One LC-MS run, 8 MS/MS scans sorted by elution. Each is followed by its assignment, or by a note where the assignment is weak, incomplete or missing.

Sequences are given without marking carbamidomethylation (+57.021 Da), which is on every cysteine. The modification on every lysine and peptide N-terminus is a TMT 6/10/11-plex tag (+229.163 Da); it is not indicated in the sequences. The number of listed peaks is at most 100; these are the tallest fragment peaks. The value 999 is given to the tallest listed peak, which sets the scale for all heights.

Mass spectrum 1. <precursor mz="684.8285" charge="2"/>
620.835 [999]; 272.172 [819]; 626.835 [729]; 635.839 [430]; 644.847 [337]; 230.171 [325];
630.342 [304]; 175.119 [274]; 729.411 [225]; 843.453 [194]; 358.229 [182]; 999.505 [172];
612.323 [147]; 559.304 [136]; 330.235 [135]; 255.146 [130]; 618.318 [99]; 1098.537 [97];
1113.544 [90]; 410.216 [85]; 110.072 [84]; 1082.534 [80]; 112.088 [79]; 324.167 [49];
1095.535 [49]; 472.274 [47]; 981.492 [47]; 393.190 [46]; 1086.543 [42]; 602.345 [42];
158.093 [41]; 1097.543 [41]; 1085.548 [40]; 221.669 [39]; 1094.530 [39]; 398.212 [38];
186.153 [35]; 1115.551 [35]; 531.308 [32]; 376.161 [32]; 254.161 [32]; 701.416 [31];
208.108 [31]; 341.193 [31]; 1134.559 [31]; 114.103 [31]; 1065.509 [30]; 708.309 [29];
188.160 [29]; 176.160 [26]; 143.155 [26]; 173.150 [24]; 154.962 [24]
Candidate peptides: {"QNSAVNSS[Phospho]PR": "very high"}
Chemical formula: C49[13C]4H91N17[15N]O22P; Monoisotopic mass: 1367.6397 Da; Explained intensity: 51%; Backbone bonds with an ion: 8 of 9; Organism: Mus musculus; Observed mass: 1367.642 Da
Marked peaks: 112.088: imm. R-17, 158.093: y1-17, 175.119: y1, 230.171: tag ion, 254.161: y2-18, 255.146: y2-17, 272.172: y2, 330.235: a1, 341.193: y3-98, 358.229: b1, 472.274: b2, 531.308: a3, 559.304: b3, 602.345: a4, 630.342: b4, 635.839: prec-98(2+), 701.416: a5, 729.411: b5, 843.453: b6, 999.505: b8-98

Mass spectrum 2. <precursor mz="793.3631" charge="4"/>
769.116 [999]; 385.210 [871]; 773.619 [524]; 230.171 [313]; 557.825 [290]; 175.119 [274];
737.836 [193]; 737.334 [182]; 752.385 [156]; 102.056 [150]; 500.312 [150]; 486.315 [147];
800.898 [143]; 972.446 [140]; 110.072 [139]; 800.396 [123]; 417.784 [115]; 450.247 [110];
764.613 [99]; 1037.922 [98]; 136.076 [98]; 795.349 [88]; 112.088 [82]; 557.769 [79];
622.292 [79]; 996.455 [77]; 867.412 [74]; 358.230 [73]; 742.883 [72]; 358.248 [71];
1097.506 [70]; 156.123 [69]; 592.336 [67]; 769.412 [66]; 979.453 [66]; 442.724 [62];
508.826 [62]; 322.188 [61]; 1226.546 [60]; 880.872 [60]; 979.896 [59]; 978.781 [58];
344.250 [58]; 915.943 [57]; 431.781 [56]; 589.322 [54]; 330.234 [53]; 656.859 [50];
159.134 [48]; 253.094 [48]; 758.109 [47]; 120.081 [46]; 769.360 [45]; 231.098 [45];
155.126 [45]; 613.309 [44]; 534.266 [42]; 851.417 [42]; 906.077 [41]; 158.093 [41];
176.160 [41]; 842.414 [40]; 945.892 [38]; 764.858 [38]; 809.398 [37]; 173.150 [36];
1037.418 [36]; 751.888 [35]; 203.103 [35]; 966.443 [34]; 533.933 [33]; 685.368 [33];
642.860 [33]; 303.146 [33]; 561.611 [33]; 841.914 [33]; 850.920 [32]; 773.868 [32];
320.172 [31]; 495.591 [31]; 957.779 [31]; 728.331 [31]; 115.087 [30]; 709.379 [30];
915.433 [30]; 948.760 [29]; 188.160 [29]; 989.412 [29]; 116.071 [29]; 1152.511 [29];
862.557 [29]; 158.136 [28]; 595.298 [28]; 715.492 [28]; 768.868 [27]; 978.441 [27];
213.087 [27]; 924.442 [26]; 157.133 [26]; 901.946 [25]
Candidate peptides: {"QKFHDS[Phospho]EGDDTEETEDYRQFR": "very high"}
Chemical formula: C126[13C]8H199N34[15N]2O51P; Monoisotopic mass: 3169.4032 Da; Explained intensity: 57%; Backbone bonds with an ion: 14 of 20; Organism: Mus musculus; Observed mass: 3169.423 Da
Marked peaks: 102.056: imm. E, 110.072: imm. H, 112.088: imm. R-17, 120.081: imm. F, 136.076: imm. Y, 158.093: y1-17, 175.119: y1, 203.103: int TE-28, 213.087: int TE-18, 230.171: tag ion, 231.098: int TE, 253.094: int HD, 320.172: int YR, 322.188: y2, 330.234: a1, 358.230: b1, 358.248: b2(2+), 385.210: y5(2+), 431.781: b3(2+), 442.724: y6(2+), 450.247: y3, 500.312: b4(2+), 557.769: y8(2+), 557.825: b5(2+), 589.322: y4-17, 592.336: b6-98(2+), 595.298: int YRQF, 622.292: y9(2+), 656.859: b7-98(2+), 685.368: b8-98(2+), 715.492: b2, 728.331: y11-18(2+), 737.334: y11(2+), 737.836: y11(2+) M+1, 742.883: b9-98(2+), 752.385: y5-17, 768.868: prec-98(4+), 769.412: y5, 800.396: b10-98(2+), 800.898: b10-98(2+) M+1, 850.920: b11-98(2+), 851.417: b11-98(2+) M+1, 862.557: b3, 867.412: y6-17, 880.872: y14(2+), 915.433: b12-98(2+), 915.943: b12-98(2+) M+1, 996.455: y7-17, 1037.418: y17-98(2+), 1097.506: y8-17, 1226.546: y9-17

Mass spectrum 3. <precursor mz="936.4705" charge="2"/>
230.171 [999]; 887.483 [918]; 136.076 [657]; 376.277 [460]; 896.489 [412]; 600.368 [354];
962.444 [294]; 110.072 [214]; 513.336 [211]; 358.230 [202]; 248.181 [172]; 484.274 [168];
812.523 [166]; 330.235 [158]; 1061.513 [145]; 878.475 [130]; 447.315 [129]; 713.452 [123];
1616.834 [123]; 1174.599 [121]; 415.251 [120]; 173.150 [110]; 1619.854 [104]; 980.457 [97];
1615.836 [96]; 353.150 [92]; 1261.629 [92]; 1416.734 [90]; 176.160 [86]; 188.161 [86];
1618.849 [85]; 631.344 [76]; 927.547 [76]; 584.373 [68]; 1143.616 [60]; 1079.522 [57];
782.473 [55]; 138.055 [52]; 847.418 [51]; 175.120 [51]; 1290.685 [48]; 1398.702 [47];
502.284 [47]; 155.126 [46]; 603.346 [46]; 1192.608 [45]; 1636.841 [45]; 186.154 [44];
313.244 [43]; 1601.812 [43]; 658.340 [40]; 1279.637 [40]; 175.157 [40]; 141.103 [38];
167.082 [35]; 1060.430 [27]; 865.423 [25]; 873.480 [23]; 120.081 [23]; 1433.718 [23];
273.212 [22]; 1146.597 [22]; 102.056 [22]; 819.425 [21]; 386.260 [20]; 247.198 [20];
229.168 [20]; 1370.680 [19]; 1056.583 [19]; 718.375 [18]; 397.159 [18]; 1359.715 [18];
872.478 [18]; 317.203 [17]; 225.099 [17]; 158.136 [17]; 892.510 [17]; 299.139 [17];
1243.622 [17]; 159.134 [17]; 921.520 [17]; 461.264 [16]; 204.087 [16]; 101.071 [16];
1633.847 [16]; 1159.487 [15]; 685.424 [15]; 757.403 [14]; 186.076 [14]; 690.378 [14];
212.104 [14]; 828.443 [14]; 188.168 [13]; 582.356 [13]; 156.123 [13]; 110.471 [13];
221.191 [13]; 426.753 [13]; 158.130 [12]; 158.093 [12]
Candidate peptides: {"QGS[Phospho]FSEDVISHK": "high"}
Chemical formula: C73[13C]8H129N18[15N]2O28P; Monoisotopic mass: 1870.9232 Da; Explained intensity: 59%; Backbone bonds with an ion: 11 of 11; Organism: Mus musculus; Observed mass: 1870.926 Da
Marked peaks: 101.071: imm. Q, 102.056: imm. E, 110.072: imm. H, 120.081: imm. F, 225.099: int SH, 230.171: tag ion, 330.235: a1, 358.230: b1, 376.277: y1, 415.251: b2, 484.274: b3-98, 513.336: y2, 582.356: y3-18, 600.368: y3, 631.344: b4-98, 713.452: y4, 718.375: b5-98, 812.523: y5, 847.418: b6-98, 887.483: prec-98(2+), 927.547: y6, 962.444: b7-98, 1056.583: y7, 1060.430: b7, 1061.513: b8-98, 1143.616: y8, 1159.487: b8, 1174.599: b9-98, 1261.629: b10-98, 1290.685: y9, 1359.715: y10-98, 1398.702: b11-98, 1416.734: y11-98

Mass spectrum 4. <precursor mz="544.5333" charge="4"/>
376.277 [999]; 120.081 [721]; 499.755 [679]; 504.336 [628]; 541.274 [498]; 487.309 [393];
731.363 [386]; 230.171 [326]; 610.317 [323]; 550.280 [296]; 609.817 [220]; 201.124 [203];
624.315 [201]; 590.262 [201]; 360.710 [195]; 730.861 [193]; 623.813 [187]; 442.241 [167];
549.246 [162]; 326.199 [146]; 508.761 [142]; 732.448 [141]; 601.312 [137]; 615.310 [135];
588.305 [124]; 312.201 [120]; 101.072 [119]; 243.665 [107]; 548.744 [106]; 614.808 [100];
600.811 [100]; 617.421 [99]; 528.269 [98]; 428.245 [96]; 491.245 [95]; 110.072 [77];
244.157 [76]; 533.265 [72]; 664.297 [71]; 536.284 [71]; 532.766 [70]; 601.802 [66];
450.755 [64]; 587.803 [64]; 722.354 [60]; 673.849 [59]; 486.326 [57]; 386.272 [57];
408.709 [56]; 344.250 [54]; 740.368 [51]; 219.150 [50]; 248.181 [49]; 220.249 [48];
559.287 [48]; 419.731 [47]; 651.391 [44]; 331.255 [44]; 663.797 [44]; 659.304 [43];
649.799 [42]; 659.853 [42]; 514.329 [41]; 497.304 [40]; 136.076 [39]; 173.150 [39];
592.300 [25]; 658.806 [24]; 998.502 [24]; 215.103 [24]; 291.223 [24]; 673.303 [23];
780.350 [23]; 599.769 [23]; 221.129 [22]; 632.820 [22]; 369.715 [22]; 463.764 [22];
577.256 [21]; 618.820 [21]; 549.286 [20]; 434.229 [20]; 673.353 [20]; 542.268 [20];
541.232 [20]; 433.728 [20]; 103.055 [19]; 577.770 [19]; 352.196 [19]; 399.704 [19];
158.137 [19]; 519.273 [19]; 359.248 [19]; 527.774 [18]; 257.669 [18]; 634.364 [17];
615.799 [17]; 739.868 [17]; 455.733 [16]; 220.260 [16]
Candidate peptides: {"RQHS[Phospho]YDTFVDLQK": "very high"}
Chemical formula: C88[13C]8H150N23[15N]2O30P; Monoisotopic mass: 2174.0927 Da; Explained intensity: 58%; Backbone bonds with an ion: 8 of 12; Organism: Mus musculus; Observed mass: 2174.104 Da
Marked peaks: 101.072: imm. Q, 110.072: imm. H, 120.081: imm. F, 136.076: imm. Y, 215.103: int VD, 230.171: tag ion, 244.157: y2-17(2+), 257.669: b2(2+), 326.199: b3(2+), 359.248: y1-17, 360.710: b4-98(2+), 376.277: y1, 386.272: b1, 442.241: b5-98(2+), 486.326: y2-18, 487.309: y2-17, 497.304: b2-17, 499.755: b6-98(2+), 504.336: y2, 514.329: b2, 548.744: b6(2+), 550.280: b7-98(2+), 590.262: b7-18(2+), 617.421: y3, 623.813: b8-98(2+), 624.315: b8-98(2+) M+1, 634.364: b3-17, 651.391: b3, 663.797: b8-18(2+), 664.297: b8-18(2+) M+1, 673.353: b9-98(2+), 730.861: b10-98(2+), 732.448: y4, 998.502: b6-98

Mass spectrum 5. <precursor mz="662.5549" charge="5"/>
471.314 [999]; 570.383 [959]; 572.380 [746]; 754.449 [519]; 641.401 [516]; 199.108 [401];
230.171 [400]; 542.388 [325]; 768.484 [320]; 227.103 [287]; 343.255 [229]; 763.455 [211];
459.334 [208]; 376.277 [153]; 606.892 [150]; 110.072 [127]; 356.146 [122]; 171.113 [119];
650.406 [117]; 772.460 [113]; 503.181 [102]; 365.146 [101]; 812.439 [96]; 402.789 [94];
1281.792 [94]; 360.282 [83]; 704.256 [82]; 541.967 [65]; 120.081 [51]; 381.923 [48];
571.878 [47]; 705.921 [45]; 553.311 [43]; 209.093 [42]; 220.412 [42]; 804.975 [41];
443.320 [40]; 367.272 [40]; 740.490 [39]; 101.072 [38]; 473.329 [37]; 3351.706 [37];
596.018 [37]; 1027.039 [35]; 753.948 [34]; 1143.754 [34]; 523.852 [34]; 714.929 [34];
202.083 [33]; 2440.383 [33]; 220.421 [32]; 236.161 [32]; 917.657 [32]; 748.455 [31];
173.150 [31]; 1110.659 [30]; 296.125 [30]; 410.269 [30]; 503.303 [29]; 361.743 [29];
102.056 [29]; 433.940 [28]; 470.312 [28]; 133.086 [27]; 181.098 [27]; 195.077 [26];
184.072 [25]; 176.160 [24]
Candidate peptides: {"LQVPTPEEM[Oxidation]SNLTPESS[Phospho]PELAKK": "very high"}
Chemical formula: C133[13C]12H242N30[15N]3O49PS; Monoisotopic mass: 3307.7231 Da; Explained intensity: 73%; Backbone bonds with an ion: 11 of 22; Organism: Mus musculus; Observed mass: 3307.738 Da
Marked peaks: 101.072: imm. Q, 102.056: imm. E, 171.113: int PT-28, 181.098: int PT-18, 184.072: int SN-18, 199.108: int PT, 202.083: int SN, 209.093: int PE-18, 227.103: int PE, 230.171: tag ion, 343.255: b1, 356.146: int PEE, 367.272: y2(2+), 376.277: y1, 381.923: y6(3+), 402.789: y3(2+), 443.320: a2, 459.334: y4(2+), 471.314: b2, 503.181: int PEEM[Oxidation], 523.852: y5(2+), 541.967: y10(3+), 542.388: a3, 570.383: b3, 572.380: y6(2+), 606.892: y7-98(2+), 650.406: b4-17, 704.256: int PEEM[Oxidation]SN, 714.929: y9-98(2+), 740.490: a5, 763.455: y10-98(2+), 768.484: b5, 812.439: y10(2+), 917.657: y4, 1143.754: y6

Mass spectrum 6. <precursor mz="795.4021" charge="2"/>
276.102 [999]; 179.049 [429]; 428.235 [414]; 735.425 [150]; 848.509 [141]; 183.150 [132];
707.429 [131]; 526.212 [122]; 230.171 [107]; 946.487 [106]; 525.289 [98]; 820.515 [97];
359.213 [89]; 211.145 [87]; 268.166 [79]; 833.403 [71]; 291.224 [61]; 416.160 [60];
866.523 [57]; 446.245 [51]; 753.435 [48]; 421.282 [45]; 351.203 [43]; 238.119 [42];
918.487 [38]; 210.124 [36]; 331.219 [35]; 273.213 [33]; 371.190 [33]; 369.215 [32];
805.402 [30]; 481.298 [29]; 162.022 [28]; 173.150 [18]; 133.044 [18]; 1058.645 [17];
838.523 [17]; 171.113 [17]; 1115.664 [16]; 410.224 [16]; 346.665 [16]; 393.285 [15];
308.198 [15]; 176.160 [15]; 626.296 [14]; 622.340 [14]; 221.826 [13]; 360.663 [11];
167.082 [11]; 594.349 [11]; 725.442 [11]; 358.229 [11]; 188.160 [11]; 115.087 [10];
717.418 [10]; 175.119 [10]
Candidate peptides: {"ES[Phospho]PPLLPLGTPC": "very high"}
Chemical formula: C65[13C]4H114N14[15N]O23PS; Monoisotopic mass: 1588.7775 Da; Explained intensity: 79%; Backbone bonds with an ion: 6 of 11; Organism: Mus musculus; Observed mass: 1588.790 Da
Marked peaks: 133.044: imm. C(cam), 171.113: int LG, 179.049: y1, 183.150: int PL-28, 211.145: int PL, 230.171: tag ion, 268.166: int PLG, 276.102: y2, 308.198: int PPL, 331.219: a1, 359.213: b1, 369.215: int PLGT, 416.160: y4-18, 421.282: int PPLL, 428.235: b2-98, 525.289: b3-98, 526.212: b2, 622.340: b4-98, 626.296: y6-18, 735.425: b5-98, 805.402: a5, 833.403: b5, 848.509: b6-98, 918.487: a6, 946.487: b6, 1058.645: b8-98, 1115.664: b9-98

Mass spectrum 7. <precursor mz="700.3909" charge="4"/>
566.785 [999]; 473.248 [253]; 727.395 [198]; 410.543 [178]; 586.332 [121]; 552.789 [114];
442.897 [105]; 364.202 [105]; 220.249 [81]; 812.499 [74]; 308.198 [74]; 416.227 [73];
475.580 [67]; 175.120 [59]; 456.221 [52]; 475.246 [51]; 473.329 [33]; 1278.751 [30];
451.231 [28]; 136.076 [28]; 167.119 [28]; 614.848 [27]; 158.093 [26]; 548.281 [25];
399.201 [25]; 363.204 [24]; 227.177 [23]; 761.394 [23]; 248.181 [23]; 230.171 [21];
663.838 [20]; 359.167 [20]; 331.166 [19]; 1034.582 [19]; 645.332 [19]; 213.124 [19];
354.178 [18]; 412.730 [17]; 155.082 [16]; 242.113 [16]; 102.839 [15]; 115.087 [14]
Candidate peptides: {"ERET[Phospho]PPLPPPPPAANLLLLGPSGR": "high"}
Chemical formula: C121[13C]4H206N32[15N]O37P; Monoisotopic mass: 2797.5095 Da; Explained intensity: 74%; Backbone bonds with an ion: 8 of 23; Organism: Mus musculus; Observed mass: 2797.534 Da
Marked peaks: 155.082: int GP, 158.093: y1-17, 175.120: y1, 227.177: int LL, 230.171: tag ion, 242.113: int GPS, 308.198: int PPL, 354.178: int PAAN, 363.204: int PPPA, 364.202: b4-98(2+), 399.201: y4-17, 412.730: b5-98(2+), 416.227: y4, 451.231: int PPAAN, 456.221: y5-17, 473.248: y5, 548.281: int PPPAAN, 566.785: b7(2+), 586.332: y6, 614.848: b9-98(2+), 663.838: b9(2+), 727.395: b4-98, 812.499: y8, 1034.582: b7-98, 1278.751: y13

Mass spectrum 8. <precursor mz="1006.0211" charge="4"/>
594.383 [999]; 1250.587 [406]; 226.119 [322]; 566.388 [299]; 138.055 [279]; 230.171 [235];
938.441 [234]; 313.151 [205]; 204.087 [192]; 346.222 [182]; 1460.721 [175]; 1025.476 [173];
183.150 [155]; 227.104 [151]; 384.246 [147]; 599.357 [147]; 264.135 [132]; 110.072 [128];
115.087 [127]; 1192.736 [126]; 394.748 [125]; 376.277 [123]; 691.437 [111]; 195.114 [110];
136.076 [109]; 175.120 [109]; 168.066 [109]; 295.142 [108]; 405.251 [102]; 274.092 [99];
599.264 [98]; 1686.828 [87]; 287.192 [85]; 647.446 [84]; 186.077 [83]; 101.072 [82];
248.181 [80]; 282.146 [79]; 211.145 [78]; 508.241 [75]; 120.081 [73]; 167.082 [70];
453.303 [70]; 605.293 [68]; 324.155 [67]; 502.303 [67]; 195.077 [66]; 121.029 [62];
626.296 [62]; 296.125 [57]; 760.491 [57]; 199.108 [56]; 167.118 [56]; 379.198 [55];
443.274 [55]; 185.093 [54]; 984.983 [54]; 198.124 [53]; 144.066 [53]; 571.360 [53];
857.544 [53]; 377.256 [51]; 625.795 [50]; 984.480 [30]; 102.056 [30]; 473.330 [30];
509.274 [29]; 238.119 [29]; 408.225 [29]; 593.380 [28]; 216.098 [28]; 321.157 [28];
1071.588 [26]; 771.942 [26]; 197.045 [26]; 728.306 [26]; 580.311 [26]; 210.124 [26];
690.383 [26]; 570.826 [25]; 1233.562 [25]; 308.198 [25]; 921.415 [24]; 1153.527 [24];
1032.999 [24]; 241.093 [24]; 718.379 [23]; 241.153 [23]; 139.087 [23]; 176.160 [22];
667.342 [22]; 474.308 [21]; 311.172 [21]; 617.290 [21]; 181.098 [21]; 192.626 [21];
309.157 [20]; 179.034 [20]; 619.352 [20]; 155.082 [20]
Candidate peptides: {"GPPLPPPPPLPQSLTAS[Phospho]PPPSPEPLPQSPLETCYR": "low", "GPPLPPPPPLPQS[Phospho]LTASPPPSPEPLPQSPLETCYR": "very low", "GPPLPPPPPLPQSLT[Phospho]ASPPPSPEPLPQSPLETCYR": "very low", "GPPLPPPPPLPQSLTASPPPS[Phospho]PEPLPQSPLETCYR": "very low"}
The fragments leave the site open.
Organism: Mus musculus; Observed mass: 4020.055 Da
Marked peaks (first sequence): 101.072: imm. Q, 102.056: imm. E, 136.076: imm. Y, 175.120: y1, 230.171: tag ion, 264.135: int PPS-18, 282.146: int PPS, 287.192: b1, 295.142: int PQS-18, 308.198: int PPL, 313.151: int PQS, 321.157: y2-17, 324.155: int PEP, 379.198: int PPPS, 384.246: b2, 405.251: int PPLP, 453.303: a3, 502.303: int PPLPP, 508.241: int PPSPE, 566.388: a4, 594.383: b4, 599.264: y4, 599.357: int PPLPPP, 605.293: int PPPSPE, 617.290: y10-17(2+), 625.795: y10(2+), 626.296: y10(2+) M+1, 691.437: b5, 728.306: y5, 921.415: y7-17, 938.441: y7, 984.480: y17(2+), 984.983: y17(2+) M+1, 1025.476: y8, 1032.999: y18(2+), 1153.527: y9, 1192.736: b10, 1233.562: y10-17, 1250.587: y10, 1460.721: y12, 1686.828: y14

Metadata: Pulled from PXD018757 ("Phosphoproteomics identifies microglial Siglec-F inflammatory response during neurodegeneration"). Taxon: Mus musculus. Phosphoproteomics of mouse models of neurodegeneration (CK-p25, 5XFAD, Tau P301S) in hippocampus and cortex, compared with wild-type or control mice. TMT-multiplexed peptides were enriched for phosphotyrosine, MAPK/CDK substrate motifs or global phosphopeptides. The sample: method: TMT labelled, phosphopeptide enrichment, LC-MS/MS. The protease used was trypsin. Method used for fragmentation: HCD.